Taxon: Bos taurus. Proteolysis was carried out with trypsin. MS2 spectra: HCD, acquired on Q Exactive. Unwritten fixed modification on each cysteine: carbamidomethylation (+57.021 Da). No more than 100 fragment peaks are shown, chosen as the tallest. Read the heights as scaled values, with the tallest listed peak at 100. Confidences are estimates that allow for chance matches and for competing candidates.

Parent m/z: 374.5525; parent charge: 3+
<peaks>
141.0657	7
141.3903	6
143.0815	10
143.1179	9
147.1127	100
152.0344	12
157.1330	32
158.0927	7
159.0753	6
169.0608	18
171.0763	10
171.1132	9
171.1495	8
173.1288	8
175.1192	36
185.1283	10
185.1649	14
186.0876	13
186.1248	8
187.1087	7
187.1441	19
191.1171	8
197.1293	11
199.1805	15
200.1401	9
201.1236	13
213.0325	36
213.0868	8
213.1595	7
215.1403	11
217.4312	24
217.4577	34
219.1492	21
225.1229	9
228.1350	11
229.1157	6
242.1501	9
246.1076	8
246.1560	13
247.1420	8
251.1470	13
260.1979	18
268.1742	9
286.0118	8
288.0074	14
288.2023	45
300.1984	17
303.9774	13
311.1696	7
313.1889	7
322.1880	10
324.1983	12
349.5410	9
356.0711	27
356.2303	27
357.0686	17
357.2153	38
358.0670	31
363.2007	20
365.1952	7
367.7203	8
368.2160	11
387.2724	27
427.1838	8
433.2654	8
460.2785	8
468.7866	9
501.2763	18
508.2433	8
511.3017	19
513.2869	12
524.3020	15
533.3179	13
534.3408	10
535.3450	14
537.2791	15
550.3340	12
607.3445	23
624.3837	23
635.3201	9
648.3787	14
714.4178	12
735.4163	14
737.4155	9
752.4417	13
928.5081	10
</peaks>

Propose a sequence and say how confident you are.
GQALQLHNLK
Certainty: 99%

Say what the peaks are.
  147.11 y1
  357.22 y3-NH3
  356.23 y3-H2O
  624.38 y5
  511.30 y4
  260.20 y2
  169.06 b2-NH3
  524.30 y9-NH3++
  735.42 y6-NH3
  752.44 y6
  186.09 b2
  368.22 y6-NH3++
  468.79 y8++
  460.28 y8-NH3++
  433.27 y7++
  365.20 internal-LHN
  158.09 a2
  313.19 internal-QAL